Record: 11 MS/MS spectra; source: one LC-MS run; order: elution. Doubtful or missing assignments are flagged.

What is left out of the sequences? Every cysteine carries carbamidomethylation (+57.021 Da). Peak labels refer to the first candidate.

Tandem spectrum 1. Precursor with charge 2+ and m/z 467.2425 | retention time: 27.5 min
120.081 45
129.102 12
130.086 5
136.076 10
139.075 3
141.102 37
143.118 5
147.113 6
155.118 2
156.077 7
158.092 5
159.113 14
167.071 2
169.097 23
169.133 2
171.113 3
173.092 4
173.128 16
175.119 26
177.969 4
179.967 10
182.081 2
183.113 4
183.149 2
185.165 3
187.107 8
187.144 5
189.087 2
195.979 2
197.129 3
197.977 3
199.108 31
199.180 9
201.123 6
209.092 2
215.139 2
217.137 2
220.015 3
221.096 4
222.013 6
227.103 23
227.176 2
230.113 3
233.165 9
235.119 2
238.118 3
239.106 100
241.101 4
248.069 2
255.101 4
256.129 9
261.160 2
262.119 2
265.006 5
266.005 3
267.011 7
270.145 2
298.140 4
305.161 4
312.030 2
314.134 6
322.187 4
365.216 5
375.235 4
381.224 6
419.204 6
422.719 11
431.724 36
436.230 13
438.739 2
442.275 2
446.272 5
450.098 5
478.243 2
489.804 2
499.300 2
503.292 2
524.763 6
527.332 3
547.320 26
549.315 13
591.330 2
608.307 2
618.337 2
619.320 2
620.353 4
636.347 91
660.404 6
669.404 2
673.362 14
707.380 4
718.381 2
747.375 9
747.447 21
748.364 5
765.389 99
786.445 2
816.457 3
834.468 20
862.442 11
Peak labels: 175.119: y1 +R; 322.187: y2 +F; 436.230: y3 +N; 549.315: y4 +I; 636.347: y5 +S; 765.389: y6 +E; 862.442: y7 +P; 431.724: y7++; 169.097: b2 +AP; 298.140: b3 +E; 158.092: y1-NH3; 305.161: y2-NH3; 419.204: y3-NH3; 618.337: y5-H2O; 619.320: y5-NH3; 747.375: y6-H2O; 748.364: y6-NH3; 422.719: y7-H2O++; 141.102: a2; 270.145: a3; 173.128: internal SI-CO; 183.113: internal SI-H2O; 199.108: internal PE-CO; 201.123: internal SI; 209.092: internal PE-H2O; 227.103: internal PE; 262.119: internal NF; 314.134: internal PES; 120.081: immonium F
Peptide candidates:
  APESINFR, 0.99

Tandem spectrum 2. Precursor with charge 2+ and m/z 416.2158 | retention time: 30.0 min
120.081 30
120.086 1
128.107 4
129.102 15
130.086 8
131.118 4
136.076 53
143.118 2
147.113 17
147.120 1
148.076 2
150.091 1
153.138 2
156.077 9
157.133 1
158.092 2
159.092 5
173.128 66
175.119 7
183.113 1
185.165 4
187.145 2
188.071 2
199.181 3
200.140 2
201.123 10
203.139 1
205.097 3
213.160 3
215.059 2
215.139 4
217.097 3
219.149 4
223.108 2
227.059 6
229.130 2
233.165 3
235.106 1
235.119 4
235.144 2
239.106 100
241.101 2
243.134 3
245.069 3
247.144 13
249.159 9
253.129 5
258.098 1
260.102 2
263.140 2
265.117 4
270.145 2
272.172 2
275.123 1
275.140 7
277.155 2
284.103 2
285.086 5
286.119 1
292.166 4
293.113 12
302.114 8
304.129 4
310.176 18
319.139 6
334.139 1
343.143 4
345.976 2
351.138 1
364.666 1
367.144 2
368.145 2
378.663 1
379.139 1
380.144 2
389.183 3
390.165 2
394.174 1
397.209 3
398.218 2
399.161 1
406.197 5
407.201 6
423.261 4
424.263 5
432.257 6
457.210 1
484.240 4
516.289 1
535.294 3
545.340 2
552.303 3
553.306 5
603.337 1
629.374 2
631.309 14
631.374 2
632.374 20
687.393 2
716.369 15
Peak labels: 147.113: y1 +K; 310.176: y2 +Y; 397.209: y3 +S; 484.240: y4 +S; 631.309: y5 +F; 201.123: b2 +SI; 129.102: y1-H2O; 130.086: y1-NH3; 292.166: y2-H2O; 183.113: b2-H2O; 173.128: a2; 120.081: immonium F; 136.076: immonium Y
Peptide candidates:
  SIFSSYK, 0.75
  another sequence or form, 0.25

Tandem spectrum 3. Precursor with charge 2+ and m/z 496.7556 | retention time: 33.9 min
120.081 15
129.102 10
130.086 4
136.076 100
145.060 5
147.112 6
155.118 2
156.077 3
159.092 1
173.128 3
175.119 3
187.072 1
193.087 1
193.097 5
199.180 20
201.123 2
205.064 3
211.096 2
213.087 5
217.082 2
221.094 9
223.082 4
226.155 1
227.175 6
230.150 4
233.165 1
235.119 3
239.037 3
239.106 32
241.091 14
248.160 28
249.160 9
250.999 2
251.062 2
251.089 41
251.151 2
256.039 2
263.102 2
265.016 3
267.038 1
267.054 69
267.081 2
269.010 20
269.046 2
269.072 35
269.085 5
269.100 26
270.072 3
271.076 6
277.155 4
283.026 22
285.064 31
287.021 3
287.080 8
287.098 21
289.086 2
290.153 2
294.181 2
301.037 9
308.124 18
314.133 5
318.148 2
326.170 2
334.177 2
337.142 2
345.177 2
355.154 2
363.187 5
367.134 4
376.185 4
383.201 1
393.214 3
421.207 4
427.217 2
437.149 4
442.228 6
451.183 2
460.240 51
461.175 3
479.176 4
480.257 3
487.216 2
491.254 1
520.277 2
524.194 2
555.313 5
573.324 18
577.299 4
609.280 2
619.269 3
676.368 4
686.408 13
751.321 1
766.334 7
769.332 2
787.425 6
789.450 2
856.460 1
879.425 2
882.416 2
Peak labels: 147.112: y1 +K; 376.185: y3 +ND; 619.269: y5 +DQ; 766.334: y6 +F; 879.425: y7 +L; 227.175: b2 +LL; 129.102: y1-H2O; 130.086: y1-NH3; 487.216: y4-NH3; 199.180: a2; 120.081: immonium F
Peptide candidates:
  LLFDQNDK, 0.70
  another sequence or form, 0.30

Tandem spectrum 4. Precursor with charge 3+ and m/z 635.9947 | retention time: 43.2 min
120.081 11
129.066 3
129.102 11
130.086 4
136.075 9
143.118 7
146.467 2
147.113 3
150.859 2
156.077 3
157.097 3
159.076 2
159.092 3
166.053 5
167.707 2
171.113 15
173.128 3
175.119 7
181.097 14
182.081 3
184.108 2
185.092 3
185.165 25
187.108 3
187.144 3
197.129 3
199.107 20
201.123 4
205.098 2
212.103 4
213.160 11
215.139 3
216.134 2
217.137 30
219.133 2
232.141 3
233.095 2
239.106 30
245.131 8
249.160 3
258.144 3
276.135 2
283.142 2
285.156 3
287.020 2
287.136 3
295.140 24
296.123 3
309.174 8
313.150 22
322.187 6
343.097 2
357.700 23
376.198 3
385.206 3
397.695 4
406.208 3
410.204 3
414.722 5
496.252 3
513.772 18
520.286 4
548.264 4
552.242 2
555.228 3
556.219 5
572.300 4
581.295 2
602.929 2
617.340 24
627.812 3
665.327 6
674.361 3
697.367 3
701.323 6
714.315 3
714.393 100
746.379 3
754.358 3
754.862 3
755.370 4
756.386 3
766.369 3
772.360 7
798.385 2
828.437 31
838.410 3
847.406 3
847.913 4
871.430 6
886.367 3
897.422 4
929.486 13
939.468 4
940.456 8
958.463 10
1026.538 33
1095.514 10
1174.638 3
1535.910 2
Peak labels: 175.119: y1 +R; 232.141: y2 +G; 181.097: y3++ +E; 701.323: y6 +PEN; 772.360: y7 +A; 871.430: y8 +V; 958.463: y9 +S; 1095.514: y10 +H; 548.264: y10++; 754.358: y14++; 847.406: y16++ +VS; 213.160: b2 +LV; 940.456: y9-H2O; 838.410: y16-H2O++; 185.165: a2; 754.862: y14++ isotope; 755.370: y14++ 2nd isotope; 847.913: y16++ isotope
Peptide candidates:
  LVVSPDSIHSVAPENEGR, 0.99

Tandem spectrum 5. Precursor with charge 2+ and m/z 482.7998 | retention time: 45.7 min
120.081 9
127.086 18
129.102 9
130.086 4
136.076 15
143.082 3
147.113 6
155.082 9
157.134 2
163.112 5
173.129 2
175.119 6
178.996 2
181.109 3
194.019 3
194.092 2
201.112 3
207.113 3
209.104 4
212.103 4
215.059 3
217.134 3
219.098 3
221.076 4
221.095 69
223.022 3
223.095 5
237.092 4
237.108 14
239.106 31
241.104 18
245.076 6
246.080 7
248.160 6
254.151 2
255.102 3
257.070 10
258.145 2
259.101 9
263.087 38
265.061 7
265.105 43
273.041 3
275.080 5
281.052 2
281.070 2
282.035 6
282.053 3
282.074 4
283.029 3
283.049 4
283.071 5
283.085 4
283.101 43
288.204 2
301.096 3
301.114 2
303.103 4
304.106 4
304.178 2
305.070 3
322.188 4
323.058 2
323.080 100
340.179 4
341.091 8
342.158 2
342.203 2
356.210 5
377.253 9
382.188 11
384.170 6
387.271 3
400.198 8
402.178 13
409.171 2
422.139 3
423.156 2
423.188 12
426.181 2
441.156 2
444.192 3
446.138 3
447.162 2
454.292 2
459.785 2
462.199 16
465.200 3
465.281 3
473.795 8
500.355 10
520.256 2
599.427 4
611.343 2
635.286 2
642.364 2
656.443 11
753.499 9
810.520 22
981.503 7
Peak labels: 175.119: y1 +R; 288.204: y2 +L; 387.271: y3 +V; 500.355: y4 +L; 599.427: y5 +V; 656.443: y6 +G; 753.499: y7 +P; 377.253: y7++; 810.520: y8 +G; 454.292: y9++ +P; 155.082: b2 +GP; 212.103: b3 +G; 194.092: b3-H2O; 127.086: a2; 473.795: parent-H2O++
Peptide candidates:
  GPGPGVLVLR, 0.90

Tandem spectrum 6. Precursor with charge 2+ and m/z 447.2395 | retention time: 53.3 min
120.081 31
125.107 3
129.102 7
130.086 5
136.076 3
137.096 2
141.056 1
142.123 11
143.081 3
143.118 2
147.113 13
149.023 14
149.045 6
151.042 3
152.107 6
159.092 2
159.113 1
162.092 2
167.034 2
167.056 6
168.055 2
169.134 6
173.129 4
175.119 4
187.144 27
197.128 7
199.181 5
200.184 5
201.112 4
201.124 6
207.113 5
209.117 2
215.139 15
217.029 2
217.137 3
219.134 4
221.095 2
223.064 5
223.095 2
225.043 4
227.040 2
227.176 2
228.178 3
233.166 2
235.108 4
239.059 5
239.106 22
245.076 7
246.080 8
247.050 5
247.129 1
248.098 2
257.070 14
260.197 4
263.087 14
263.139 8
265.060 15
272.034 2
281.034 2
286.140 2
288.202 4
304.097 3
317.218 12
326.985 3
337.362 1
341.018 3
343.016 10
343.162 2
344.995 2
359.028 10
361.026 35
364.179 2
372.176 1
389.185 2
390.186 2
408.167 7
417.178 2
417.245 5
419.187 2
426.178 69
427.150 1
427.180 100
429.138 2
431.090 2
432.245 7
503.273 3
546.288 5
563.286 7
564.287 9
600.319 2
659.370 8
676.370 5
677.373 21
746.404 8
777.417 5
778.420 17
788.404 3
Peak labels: 175.119: y1 +R; 288.202: y2 +L; 417.245: y3 +E; 546.288: y4 +E; 659.370: y5 +L; 746.404: y6 +S; 235.108: b2 +FS; 207.113: a2; 120.081: immonium F
Peptide candidates:
  FSLEELR, 0.90

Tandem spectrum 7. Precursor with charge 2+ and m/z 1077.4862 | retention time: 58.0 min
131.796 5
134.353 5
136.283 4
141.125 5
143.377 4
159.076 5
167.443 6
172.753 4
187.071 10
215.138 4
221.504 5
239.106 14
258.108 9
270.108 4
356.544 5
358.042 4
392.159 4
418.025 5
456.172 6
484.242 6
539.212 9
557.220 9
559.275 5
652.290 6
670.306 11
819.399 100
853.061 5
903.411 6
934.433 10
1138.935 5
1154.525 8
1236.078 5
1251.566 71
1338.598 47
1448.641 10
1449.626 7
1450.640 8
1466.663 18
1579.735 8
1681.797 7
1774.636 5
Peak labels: 819.399: y7; 934.433: y8 +D; 1154.525: y10 +GY; 1251.566: y11 +P; 1338.598: y12 +S; 1466.663: y13 +Q; 1579.735: y14 +L; 187.071: b2 +GE; 258.108: b3 +A; 903.411: b9; 1448.641: y13-H2O; 1449.626: y13-NH3; 456.172: b5-H2O; 557.220: b6-H2O; 670.306: b7-H2O; 159.076: a2; 215.138: internal TL; 1450.640: y13-NH3 isotope
Peptide candidates:
  GEASETLQSPGYDPSRPESF, 0.90

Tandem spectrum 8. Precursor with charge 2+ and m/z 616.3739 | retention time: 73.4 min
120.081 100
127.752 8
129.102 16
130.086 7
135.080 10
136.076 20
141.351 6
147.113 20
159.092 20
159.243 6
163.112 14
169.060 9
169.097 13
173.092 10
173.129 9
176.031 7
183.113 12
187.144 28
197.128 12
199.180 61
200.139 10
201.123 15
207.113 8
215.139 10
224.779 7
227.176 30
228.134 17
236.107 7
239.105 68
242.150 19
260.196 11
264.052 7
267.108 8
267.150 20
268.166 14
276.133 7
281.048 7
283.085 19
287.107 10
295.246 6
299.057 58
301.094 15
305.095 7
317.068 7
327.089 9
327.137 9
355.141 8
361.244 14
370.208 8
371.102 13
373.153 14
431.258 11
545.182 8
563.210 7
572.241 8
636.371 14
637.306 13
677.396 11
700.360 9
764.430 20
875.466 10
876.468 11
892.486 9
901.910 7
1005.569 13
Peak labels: 147.113: y1 +K; 260.196: y2 +L; 361.244: y3 +T; 636.371: y5 +FQ; 764.430: y6 +Q; 892.486: y7 +Q; 1005.569: y8 +L; 227.176: b2 +LL; 129.102: y1-H2O; 130.086: y1-NH3; 875.466: y7-NH3; 199.180: a2; 370.208: internal LQQ; 120.081: immonium F; 876.468: y7-NH3 isotope
Peptide candidates:
  LLLQQFQTLK, 0.99

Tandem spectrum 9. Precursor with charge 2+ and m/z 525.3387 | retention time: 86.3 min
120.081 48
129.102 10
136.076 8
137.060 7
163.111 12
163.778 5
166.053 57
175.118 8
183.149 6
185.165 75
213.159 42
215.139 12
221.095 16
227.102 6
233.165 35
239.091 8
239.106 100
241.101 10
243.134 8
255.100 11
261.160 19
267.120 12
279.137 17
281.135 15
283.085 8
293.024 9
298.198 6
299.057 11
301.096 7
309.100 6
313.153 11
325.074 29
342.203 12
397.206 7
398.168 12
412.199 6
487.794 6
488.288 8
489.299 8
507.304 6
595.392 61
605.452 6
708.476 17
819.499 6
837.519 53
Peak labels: 595.392: y5; 298.198: y5++; 708.476: y6 +L; 837.519: y7 +E; 213.159: b2 +VI; 342.203: b3 +E; 819.499: y7-H2O; 185.165: a2
Peptide candidates:
  VIELPLRPL, 0.55
  another sequence or form, 0.45

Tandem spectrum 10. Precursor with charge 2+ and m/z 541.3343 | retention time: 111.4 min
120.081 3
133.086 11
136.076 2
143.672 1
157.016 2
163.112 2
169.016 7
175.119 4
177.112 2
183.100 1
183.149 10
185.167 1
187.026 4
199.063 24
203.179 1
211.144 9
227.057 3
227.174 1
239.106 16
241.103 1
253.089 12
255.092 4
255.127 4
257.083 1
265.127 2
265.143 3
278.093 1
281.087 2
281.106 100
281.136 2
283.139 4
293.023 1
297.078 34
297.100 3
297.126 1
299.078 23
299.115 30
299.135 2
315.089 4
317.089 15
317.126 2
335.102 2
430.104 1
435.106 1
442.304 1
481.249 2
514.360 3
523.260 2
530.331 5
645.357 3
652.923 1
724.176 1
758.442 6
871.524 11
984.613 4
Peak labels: 175.119: y1 +R; 530.331: y4 +LLE; 645.357: y5 +D; 758.442: y6 +L; 871.524: y7 +L; 984.613: y8 +L; 211.144: b2 +PL; 183.149: a2
Peptide candidates:
  PLLLDLLER, 0.90

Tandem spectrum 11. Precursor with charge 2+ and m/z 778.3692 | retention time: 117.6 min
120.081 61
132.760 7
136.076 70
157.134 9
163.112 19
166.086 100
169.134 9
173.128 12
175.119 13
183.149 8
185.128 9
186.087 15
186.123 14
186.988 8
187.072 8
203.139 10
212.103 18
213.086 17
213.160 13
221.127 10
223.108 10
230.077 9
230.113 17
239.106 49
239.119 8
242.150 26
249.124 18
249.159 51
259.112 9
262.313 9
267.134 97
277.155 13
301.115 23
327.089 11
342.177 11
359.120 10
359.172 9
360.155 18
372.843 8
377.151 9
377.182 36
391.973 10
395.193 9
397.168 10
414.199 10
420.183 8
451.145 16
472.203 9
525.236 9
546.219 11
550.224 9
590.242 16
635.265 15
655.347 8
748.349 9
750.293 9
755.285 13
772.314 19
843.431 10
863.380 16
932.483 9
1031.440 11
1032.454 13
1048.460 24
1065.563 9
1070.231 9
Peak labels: 166.086: y1 +F; 267.134: y2 +T; 395.193: y3 +Q; 277.155: b2 +LY; 635.265: b6; 748.349: b7 +L; 863.380: b8 +D; 1048.460: b10 +NA; 249.124: y2-H2O; 377.182: y3-H2O; 546.219: b5-H2O; 1031.440: b10-NH3; 249.159: a2; 157.134: internal AL-CO; 185.128: internal AL; 186.087: internal NA; 187.072: internal DA; 212.103: internal QT-H2O; 230.077: internal DN; 230.113: internal QT; 242.150: internal LQ; 301.115: internal DNA; 359.120: internal GDDA; 414.199: internal ALDN; 451.145: internal YGDD; 120.081: immonium F; 136.076: immonium Y
Peptide candidates:
  LYGDDALDNALQTF, 0.99

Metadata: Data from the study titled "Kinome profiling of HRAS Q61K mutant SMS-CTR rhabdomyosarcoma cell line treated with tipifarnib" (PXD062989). Sample source (organism): Homo sapiens. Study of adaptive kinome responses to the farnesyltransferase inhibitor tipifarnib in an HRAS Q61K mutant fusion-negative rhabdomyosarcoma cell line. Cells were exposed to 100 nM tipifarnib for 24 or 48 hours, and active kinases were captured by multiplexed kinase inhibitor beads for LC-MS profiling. Sample conditions: strain: SMS-CTR; material: rhabdomyosarcoma cell line; genotype: HRAS Q61K mutant; extract: multiplexed kinase inhibitor bead enrichment. The protease here was trypsin. The instrument was Q Exactive HF, and the fragmentation method was HCD.